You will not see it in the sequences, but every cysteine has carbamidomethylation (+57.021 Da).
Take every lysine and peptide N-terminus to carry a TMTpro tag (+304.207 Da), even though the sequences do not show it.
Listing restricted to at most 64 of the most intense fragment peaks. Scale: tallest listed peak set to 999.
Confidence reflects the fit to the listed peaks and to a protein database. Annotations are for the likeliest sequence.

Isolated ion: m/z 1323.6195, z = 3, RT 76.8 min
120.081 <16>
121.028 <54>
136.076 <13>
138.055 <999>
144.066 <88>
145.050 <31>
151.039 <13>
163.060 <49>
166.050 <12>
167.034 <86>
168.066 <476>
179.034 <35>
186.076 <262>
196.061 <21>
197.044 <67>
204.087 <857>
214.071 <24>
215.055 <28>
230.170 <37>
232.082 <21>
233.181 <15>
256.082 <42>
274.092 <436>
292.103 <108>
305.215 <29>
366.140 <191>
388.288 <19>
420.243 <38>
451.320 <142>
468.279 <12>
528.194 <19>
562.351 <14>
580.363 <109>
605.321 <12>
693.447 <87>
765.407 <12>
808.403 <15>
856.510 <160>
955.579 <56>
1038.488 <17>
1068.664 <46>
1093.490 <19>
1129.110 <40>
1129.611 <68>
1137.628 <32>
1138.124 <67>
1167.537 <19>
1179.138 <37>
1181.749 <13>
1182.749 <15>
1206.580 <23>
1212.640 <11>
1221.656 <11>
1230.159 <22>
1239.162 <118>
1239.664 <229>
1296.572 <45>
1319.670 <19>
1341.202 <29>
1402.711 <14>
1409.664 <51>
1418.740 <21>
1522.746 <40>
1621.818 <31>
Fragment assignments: 451.320 = y1 +K, 580.363 = y2 +E, 693.447 = y3 +L, 856.510 = y4 +Y, 955.579 = y5 +V, 1068.664 = y6 +L, 1181.749 = y7 +I, 420.243 = b1 +D, 605.321 = b3 +NA, 1093.490 = b7, 1206.580 = b8 +I, 1319.670 = b9 +L, 1418.740 = b10 +V, 562.351 = y2-18, 138.055 = HexNAc fragment oxonium, 144.066 = HexNAc fragment oxonium, 168.066 = HexNAc-2H2O oxonium, 186.076 = HexNAc-H2O oxonium, 204.087 = HexNAc oxonium, 274.092 = NeuAc-H2O oxonium, 292.103 = NeuAc oxonium, 366.140 = HexHexNAc oxonium, 528.194 = Hex2HexNAc oxonium, 1137.628 = Y0^2, 1239.162 = Y1^2, 136.076 = imm. Y, 305.215 = whole tag, 1138.124 = Y0^2 M+1, 1182.749 = y7 M+1, 1239.664 = Y1^2 M+1
Call: DNATEEEILVYLEK, glycosylated (about 1695 Da of glycan, composition uncertain), high

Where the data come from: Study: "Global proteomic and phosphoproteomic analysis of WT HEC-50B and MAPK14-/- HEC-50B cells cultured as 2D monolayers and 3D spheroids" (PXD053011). This sample is of Homo sapiens origin. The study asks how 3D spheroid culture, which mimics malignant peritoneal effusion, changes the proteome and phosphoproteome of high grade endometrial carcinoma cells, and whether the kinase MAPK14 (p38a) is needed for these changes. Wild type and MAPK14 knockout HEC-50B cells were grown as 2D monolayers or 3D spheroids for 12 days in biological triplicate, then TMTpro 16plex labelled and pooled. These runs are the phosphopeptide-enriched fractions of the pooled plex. Digestion enzyme: trypsin. MS instrument: Orbitrap Exploris 480 | fragmentation: HCD.